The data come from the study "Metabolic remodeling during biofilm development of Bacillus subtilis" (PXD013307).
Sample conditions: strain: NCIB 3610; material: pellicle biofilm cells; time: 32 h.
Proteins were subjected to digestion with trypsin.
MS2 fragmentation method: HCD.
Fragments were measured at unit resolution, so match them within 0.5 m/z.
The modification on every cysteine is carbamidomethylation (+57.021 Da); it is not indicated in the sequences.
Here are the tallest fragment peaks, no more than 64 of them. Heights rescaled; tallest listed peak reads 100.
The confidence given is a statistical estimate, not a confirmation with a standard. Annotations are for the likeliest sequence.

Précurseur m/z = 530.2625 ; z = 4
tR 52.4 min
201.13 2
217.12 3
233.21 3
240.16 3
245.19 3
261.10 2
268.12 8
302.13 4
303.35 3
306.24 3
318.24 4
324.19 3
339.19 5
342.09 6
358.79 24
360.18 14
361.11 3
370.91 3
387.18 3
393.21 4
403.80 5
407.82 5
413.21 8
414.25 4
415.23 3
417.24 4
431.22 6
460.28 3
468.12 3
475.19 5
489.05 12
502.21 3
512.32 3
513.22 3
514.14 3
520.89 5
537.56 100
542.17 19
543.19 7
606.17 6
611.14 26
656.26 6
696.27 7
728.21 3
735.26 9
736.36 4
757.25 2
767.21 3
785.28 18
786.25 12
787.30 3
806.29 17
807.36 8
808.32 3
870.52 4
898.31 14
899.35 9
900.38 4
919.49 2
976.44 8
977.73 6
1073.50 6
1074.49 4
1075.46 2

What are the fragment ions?
- 360.18: y3 +GKR
- 475.19: y4 +D
- 606.17: y5 +M
- 735.26: y6 +E
- 806.29: y7 +A
- 919.49: y8 +I
- 976.44: y9 +G
- 489.05: y9 2+
- 1073.50: y10 +P
- 537.56: y10 2+
- 358.79: y10 3+
- 611.14: y11 2+ +F
- 342.09: b3 +HGF
- 413.21: b4 +A
- 542.17: b5 +E
- 728.21: b6 +W
- 785.28: b7 +G
- 898.31: b8 +L
- 361.11: y3 isotope
- 543.19: b5 isotope
- 736.36: y6 isotope
- 786.25: b7 isotope
- 807.36: y7 isotope
- 899.35: b8 isotope
- 1074.49: y10 isotope

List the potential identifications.
HGFAEWGLFPGIAEMDGKR
Conf.: 99%

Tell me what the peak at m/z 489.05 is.
The ion y9 2+ gives the peak at m/z 489.05; it corresponds to the last 9 residues (GIAEMDGKR), charge 2+.